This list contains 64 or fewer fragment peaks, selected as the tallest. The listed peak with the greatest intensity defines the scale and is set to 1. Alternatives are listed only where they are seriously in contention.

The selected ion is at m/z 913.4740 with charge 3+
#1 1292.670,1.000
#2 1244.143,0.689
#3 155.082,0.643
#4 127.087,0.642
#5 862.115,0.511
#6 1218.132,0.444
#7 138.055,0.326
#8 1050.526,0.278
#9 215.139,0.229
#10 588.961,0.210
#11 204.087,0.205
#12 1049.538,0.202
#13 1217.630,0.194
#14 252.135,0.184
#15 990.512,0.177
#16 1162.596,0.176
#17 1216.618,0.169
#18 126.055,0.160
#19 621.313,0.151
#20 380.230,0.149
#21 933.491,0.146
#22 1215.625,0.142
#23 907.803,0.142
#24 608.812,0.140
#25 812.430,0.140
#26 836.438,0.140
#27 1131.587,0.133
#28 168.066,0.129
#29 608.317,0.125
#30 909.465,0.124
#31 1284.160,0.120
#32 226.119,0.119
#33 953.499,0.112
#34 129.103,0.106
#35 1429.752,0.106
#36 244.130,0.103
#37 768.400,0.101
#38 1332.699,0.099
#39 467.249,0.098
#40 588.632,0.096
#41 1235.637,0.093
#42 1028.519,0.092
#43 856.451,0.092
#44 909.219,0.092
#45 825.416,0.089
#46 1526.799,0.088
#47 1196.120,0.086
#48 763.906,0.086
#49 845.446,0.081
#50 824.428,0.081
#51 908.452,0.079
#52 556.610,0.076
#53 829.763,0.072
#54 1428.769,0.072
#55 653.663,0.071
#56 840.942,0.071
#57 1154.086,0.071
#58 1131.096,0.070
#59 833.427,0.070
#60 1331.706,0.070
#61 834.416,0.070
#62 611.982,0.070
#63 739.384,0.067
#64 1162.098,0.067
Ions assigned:
127.09  a(2)
129.10  y(1)-H2O
155.08  b(2)
226.12  internal PQ
252.14  b(3)
380.23  internal PPGK
763.91  y(16) 2+
768.40  y(8)
812.43  y(17) 2+
825.42  y(9)
829.76  y(26) 3+
833.43  b(9)
836.44  b(18)-NH3 2+
840.94  y(18) 2+
862.12  y(27) 3+
907.80  precursor-NH3 3+
953.50  y(20) 2+
1050.53  y(11)
1131.59  b(24) 2+
1196.12  b(25) 2+
1215.63  b(26)-H2O 2+
1217.63  y(13)-H2O
1235.64  y(13)
1244.14  y(26) 2+
1284.16  y(27)-NH3 2+
1292.67  y(27) 2+
1332.70  y(14)
1429.75  y(15)
1526.80  y(16)
Candidate peptides: {"GPPPQGGNKPQGPPPPGKPQGPPPQ(+0.98)GGSK": "75%", "GPPPQGGNKPQGPPPPGKPQ(+0.98)GPPPQGGSK": "25%"}
These differ only in where the modification sits.
Source protein: Basic salivary proline-rich protein 2 (PRB2, P02812); Neutral mass: 2737.400 Da

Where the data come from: Origin (species): Homo sapiens. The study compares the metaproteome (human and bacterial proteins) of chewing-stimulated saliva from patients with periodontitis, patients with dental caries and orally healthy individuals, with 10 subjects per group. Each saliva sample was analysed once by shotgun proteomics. Sample details: material: stimulated saliva; extract: LysC and trypsin digest; method: nano-LC C18 reversed phase, Q Exactive HF, top12 DDA HCD. Spectra were acquired by HCD fragmentation.